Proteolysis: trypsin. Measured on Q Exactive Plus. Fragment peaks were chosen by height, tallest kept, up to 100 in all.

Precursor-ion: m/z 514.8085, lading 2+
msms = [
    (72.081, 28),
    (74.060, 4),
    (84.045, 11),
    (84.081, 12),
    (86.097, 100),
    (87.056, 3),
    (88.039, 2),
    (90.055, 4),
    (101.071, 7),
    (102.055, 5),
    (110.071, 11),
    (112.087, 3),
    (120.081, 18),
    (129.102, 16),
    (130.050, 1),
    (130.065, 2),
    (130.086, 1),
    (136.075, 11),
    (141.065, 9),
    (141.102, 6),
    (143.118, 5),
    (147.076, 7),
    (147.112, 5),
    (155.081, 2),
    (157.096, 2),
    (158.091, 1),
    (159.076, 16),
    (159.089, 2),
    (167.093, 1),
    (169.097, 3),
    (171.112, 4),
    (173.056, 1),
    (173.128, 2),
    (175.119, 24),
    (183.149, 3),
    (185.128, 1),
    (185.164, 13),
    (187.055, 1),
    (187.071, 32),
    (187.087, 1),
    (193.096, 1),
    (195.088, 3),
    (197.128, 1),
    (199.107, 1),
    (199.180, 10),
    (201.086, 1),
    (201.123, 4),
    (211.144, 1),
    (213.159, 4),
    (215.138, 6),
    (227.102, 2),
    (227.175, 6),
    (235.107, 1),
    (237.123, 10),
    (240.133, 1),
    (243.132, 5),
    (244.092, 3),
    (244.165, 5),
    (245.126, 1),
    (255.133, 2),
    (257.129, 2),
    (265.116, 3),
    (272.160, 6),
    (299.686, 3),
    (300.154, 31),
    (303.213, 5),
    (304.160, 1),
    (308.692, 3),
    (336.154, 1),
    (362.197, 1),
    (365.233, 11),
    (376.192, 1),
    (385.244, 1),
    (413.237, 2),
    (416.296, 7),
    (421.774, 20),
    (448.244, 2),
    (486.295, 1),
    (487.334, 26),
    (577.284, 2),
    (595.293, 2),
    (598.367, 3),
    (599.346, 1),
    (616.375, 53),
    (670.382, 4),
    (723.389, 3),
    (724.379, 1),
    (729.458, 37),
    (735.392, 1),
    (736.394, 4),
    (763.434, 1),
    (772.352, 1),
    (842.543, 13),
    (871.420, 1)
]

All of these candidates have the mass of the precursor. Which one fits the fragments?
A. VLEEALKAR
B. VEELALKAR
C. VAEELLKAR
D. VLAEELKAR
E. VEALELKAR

E, i.e. VEALELKAR. A count of matched b and y ions gives 3 for A, 2 for B, 6 for C, 6 for D and 8 for E.

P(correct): 85%
Fragment matches:
86.10,imm L/I
616.38,y5
729.46,y6
300.15,b3
72.08,imm V
487.33,y4
175.12,y1
84.08,imm K-NH3
84.05,imm E-H2O
365.23,y6^2
272.16,a3
215.14,LE-CO internal
102.06,imm E
243.13,LE internal
201.12,a2
112.09,imm R-NH3
299.69,y5-H2O^2
308.69,y5^2
598.37,y5-H2O
413.24,b4
201.09,EA internal
185.13,AL internal
385.24,a4
158.09,y1-NH3
599.35,y5-NH3